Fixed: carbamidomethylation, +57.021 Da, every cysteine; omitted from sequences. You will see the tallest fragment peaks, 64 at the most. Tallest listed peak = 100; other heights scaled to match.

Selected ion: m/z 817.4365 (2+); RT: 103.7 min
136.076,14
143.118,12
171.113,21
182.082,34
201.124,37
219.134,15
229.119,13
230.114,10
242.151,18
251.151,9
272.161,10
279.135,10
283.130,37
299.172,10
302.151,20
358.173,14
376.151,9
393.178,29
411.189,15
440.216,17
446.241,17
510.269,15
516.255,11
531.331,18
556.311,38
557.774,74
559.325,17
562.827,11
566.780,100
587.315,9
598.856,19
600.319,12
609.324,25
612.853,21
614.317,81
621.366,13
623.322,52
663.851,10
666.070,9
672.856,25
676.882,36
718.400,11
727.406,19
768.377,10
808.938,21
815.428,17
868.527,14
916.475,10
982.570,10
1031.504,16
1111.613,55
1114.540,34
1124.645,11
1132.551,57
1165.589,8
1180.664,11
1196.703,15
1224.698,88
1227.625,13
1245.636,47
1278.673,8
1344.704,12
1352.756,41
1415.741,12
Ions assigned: y2 at 219.134, y7 at 718.400, b5 at 358.173, b7 at 587.315, b9 at 815.428, b10 at 916.475, b11 at 1031.504, b11++ at 516.255, b12 at 1132.551, b12++ at 566.780, b13 at 1245.636, b13++ at 623.322, b14 at 1344.704, b14++ at 672.856, b15 at 1415.741, y2-H2O at 201.124, y3-H2O at 272.161, b12-H2O at 1114.540, b12-H2O++ at 557.774, b13-H2O at 1227.625, b13-H2O++ at 614.317, b14-H2O++ at 663.851, a7 at 559.325, int. VA-CO at 143.118, int. VA at 171.113, int. DI at 229.119
Sequence: SGGGVTKDITDTLVAVT [high]
Molecular formula: C69H120N18O27; Backbone bonds with an ion: 9 of 16; Protein match: Lysosomal Pro-X carboxypeptidase (PRCP, P42785); Position in protein: 433-449; Cleavage: one end was not made by the enzyme; Residues whose order the peaks leave open: S1-V5, T6-K7, D8-I9, V16-T17

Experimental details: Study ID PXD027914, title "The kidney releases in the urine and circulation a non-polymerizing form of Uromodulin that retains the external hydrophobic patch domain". The sample analysed here came from Homo sapiens. Sample details: method: Orbitrap Fusion Lumos, chymotrypsin digest, EThcD. Cleaved with chymotrypsin. Which fragmentation method? HCD.